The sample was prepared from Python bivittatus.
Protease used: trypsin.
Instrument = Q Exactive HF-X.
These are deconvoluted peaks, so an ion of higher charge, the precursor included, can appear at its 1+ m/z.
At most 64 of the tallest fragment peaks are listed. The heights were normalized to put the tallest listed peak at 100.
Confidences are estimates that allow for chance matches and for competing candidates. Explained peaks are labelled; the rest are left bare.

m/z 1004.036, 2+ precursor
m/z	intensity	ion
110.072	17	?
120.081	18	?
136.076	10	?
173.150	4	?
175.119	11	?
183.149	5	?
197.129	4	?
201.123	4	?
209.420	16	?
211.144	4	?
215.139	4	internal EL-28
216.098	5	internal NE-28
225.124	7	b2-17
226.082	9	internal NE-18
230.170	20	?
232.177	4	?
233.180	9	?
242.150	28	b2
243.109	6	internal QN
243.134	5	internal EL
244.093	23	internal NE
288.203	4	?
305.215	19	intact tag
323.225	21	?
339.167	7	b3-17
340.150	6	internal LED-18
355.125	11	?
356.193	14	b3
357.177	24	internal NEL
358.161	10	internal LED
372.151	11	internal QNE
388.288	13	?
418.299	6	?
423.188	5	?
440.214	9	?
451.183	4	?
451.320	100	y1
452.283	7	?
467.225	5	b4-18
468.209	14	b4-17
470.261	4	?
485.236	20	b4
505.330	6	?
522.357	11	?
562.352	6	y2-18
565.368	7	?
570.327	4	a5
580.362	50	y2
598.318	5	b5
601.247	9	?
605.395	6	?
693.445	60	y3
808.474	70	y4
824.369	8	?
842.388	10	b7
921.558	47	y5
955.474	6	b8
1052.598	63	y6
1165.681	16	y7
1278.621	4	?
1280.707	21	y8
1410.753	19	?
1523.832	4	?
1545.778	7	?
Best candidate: LQNELEDIMIDLEK[TMTpro], probability 99%
Modified residues: a TMTpro tag on K14
Intensity explained: 70%
Cleavages seen: 12 of 13
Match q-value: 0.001
Protein match: Myosin heavy chain, cardiac muscle isoform isoform X3 (LOC103050634, A0A9F2QWV4)
Neutral mass: 2006.057 Da